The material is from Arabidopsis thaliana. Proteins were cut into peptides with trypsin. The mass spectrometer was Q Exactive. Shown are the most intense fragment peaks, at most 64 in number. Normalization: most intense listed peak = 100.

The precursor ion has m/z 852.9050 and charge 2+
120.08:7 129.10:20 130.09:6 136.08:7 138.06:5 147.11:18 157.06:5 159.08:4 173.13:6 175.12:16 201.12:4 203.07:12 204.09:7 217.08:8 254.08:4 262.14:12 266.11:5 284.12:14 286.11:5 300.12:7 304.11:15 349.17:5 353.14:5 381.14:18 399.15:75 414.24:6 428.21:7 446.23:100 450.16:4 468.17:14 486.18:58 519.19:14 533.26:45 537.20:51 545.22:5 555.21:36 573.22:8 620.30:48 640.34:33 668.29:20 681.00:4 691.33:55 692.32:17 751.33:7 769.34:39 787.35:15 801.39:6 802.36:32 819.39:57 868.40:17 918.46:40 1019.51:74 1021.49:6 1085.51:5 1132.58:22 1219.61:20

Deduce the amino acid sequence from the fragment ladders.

For precursor m/z 852.9050 and charge 2+: neutral mass 1703.795 Da.

We read the y series from the C-terminus, starting from water plus a proton (19.018):
y1 147.11: +128.09 = K
y2 262.14: +115.03 = D
y3 349.17: +87.03 = S
y4 446.23: +97.06 = P
y5 533.26: +87.03 = S
y6 620.30: +87.04 = S
y7 691.33: +71.03 = A
y8 819.39: +128.06 = Q
y9 918.46: +99.07 = V
y10 1019.51: +101.05 = T
y11 1132.58: +113.07 = L/I
y12 1219.61: +87.03 = S
MH+ exceeds the last y ion by 485.19, corresponding to residues left unassigned

b ions: N-terminus first, starting mass one proton (1.007):
b(n) 284.12: +283.11 = a gap that fits P + W (order open)
b(n) 399.15: +115.03 = D
b(n) 486.18: +87.03 = S
b(n) 573.22: +87.04 = S
b(n) 787.35: +214.13 = a gap that fits L/I + T (order open)
b(n) 1085.51: +298.16 = residues left unassigned

These singly charged ions give only part of the sequence: [283.11 Da]DSSLTVQASSPSDK. L is written for L/I.

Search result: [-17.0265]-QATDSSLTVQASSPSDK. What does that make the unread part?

283.11: [-17.0265]-QAT, 283.117 by calculation
Total: 1703.785 Da calculated, 1703.795 Da from the precursor.

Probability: 0.99
Ion assignments:
129.10	y1-H2O
130.09	y1-NH3
147.11	y1
159.08	internal AS
173.13	internal SL-CO
201.12	internal SL
203.07	internal DS
217.08	internal TD
262.14	y2
266.11	b3-H2O
284.12	b3
286.11	internal TDS-H2O
300.12	internal PSD
304.11	internal TDS
349.17	y3
381.14	b4-H2O
399.15	b4
428.21	y4-H2O
446.23	y4
468.17	b5-H2O
486.18	b5
533.26	y5
545.22	a6
555.21	b6-H2O
573.22	b6
620.30	y6
668.29	b7-H2O
691.33	y7
769.34	b8-H2O
787.35	b8
801.39	y8-H2O
802.36	y8-NH3
819.39	y8
868.40	b9-H2O
918.46	y9
1019.51	y10
1085.51	b11
1132.58	y11
1219.61	y12